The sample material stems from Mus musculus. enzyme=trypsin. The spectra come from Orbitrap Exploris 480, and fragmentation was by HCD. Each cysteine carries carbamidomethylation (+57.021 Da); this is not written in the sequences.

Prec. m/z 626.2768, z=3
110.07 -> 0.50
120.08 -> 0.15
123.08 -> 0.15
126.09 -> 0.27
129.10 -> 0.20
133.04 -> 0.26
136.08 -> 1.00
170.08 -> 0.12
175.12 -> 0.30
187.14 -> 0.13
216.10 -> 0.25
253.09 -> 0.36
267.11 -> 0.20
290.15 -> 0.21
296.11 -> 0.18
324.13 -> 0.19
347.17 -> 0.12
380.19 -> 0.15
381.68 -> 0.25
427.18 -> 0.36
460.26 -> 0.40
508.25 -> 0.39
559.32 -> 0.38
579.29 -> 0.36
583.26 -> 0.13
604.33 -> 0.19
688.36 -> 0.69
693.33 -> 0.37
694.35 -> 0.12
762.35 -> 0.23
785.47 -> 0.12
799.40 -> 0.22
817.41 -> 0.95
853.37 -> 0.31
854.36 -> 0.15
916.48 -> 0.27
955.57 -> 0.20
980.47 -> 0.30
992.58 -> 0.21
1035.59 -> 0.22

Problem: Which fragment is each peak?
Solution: 175.12: y1; 290.15: y2; 267.11: b2; 380.19: b3; 508.25: b4; 579.29: b5; 693.33: b6; 347.17: b6++; 853.37: b7; 427.18: b7++; 110.07: immonium H; 133.04: immonium C(cam); 136.08: immonium Y

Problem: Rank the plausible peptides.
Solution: {"HELQANCYEEVK(+86.00)DR": "99%"}

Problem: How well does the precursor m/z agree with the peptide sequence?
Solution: Since the calculated m/z is 626.2759, the error works out to +1.5 ppm.

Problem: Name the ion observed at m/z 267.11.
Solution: m/z 267.11 is identified as b2, representing the first 2 residues (HE), charge 1+.

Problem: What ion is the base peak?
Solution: That's immonium Y at m/z 136.08, in other words the immonium ion of tyrosine.

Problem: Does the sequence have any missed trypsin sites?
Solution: None were missed.